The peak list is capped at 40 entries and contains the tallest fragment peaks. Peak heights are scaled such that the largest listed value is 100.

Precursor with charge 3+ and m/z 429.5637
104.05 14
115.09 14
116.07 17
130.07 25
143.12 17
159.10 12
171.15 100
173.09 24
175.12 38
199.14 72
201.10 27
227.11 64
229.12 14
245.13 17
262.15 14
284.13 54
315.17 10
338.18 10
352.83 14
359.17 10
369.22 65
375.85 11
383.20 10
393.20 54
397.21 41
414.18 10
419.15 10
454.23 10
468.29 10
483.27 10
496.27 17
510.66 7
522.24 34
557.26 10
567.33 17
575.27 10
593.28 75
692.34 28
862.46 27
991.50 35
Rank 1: VVPEGLVAEMSR 0.99
Modifications: none | Molecular formula: C55H95N15O18S | Cleavages seen: 8 of 11 | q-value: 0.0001 | Residues whose order the peaks leave open: V1-P3, G5-L6
Fragment annotation:
104.05 14 immonium M
115.09 14 none
116.07 17 none
130.07 25 none
143.12 17 none
159.10 12 none
171.15 100 a2
173.09 24 none
175.12 38 y1
199.14 72 none
201.10 27 none
227.11 64 none
229.12 14 none
245.13 17 y2-NH3
262.15 14 y2
284.13 54 none
315.17 10 none
338.18 10 none
352.83 14 none
359.17 10 none
369.22 65 none
375.85 11 none
383.20 10 internal VPEG
393.20 54 y3
397.21 41 internal PEGL
414.18 10 none
419.15 10 none
454.23 10 none
468.29 10 none
483.27 10 none
496.27 17 none
510.66 7 none
522.24 34 y4
557.26 10 none
567.33 17 none
575.27 10 y5-H2O
593.28 75 y5
692.34 28 y6
862.46 27 y8
991.50 35 y9

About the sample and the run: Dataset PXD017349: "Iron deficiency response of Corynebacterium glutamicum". In terms of species, the sample is from Corynebacterium glutamicum ATCC 13032. Sample details: strain: ATCC 13032; genotype: wild type; material: cells; medium: glucose minimal medium; time: late exponential phase; treatment: regular iron; dose: 36 µM iron. Peptides were produced with trypsin as the protease. What were the spectra measured on? TripleTOF 6600.